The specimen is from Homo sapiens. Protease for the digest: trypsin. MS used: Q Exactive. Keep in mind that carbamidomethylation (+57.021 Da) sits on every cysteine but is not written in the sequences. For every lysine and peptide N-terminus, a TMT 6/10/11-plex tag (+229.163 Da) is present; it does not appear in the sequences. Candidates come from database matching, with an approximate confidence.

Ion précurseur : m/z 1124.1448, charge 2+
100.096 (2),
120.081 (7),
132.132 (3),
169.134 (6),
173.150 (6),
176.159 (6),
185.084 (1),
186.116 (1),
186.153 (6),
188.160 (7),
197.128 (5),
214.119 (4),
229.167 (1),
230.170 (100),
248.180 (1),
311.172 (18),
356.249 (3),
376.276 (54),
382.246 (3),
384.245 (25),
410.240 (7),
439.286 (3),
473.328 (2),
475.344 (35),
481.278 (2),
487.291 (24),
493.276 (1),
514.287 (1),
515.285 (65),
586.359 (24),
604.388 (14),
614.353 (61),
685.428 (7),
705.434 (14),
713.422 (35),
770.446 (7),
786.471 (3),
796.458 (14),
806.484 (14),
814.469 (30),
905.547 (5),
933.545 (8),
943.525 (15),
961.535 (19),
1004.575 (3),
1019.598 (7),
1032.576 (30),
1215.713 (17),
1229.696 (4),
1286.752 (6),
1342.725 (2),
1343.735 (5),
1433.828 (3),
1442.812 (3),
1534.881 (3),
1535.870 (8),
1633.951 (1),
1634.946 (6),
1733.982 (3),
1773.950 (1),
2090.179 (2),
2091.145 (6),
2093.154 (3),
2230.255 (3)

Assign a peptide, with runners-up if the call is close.
PGMVVTFAPVNVTTEVK
Confidence: very strong, 99%

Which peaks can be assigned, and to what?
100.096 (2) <unassigned>,
120.081 (7) <F immonium>,
132.132 (3) <unassigned>,
169.134 (6) <int(PV-CO)>,
173.150 (6) <unassigned>,
176.159 (6) <unassigned>,
185.084 (1) <unassigned>,
186.116 (1) <unassigned>,
186.153 (6) <unassigned>,
188.160 (7) <unassigned>,
197.128 (5) <int(PV)>,
214.119 (4) <int(VN)>,
229.167 (1) <unassigned>,
230.170 (100) <cleaved tag>,
248.180 (1) <unassigned>,
311.172 (18) <int(PVN)>,
356.249 (3) <a2>,
376.276 (54) <y1>,
382.246 (3) <unassigned>,
384.245 (25) <b2>,
410.240 (7) <int(PVNV)>,
439.286 (3) <unassigned>,
473.328 (2) <unassigned>,
475.344 (35) <y2>,
481.278 (2) <unassigned>,
487.291 (24) <a3>,
493.276 (1) <unassigned>,
514.287 (1) <unassigned>,
515.285 (65) <b3>,
586.359 (24) <a4>,
604.388 (14) <y3>,
614.353 (61) <b4>,
685.428 (7) <a5>,
705.434 (14) <y4>,
713.422 (35) <b5>,
770.446 (7) <unassigned>,
786.471 (3) <a6>,
796.458 (14) <b6-H2O>,
806.484 (14) <y5>,
814.469 (30) <b6>,
905.547 (5) <y6>,
933.545 (8) <a7>,
943.525 (15) <b7-H2O>,
961.535 (19) <b7>,
1004.575 (3) <a8>,
1019.598 (7) <y7>,
1032.576 (30) <b8>,
1215.713 (17) <y9>,
1229.696 (4) <unassigned>,
1286.752 (6) <y10>,
1342.725 (2) <unassigned>,
1343.735 (5) <unassigned>,
1433.828 (3) <y11>,
1442.812 (3) <unassigned>,
1534.881 (3) <y12>,
1535.870 (8) <unassigned>,
1633.951 (1) <y13>,
1634.946 (6) <unassigned>,
1733.982 (3) <unassigned>,
1773.950 (1) <unassigned>,
2090.179 (2) <unassigned>,
2091.145 (6) <unassigned>,
2093.154 (3) <unassigned>,
2230.255 (3) <unassigned>

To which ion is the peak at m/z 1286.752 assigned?
m/z 1286.752 is assigned as y10, that is, the last 10 residues (APVNVTTEVK), charge 1+.

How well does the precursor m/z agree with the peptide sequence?
Taking 1124.1448 as the calculated m/z, the error equals 0.0 ppm.

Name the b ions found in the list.
b2, b3, b4, b5, b6, b7 and b8.

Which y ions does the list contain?
y1, y2, y3, y4, y5, y6, y7, y9, y10, y11, y12 and y13.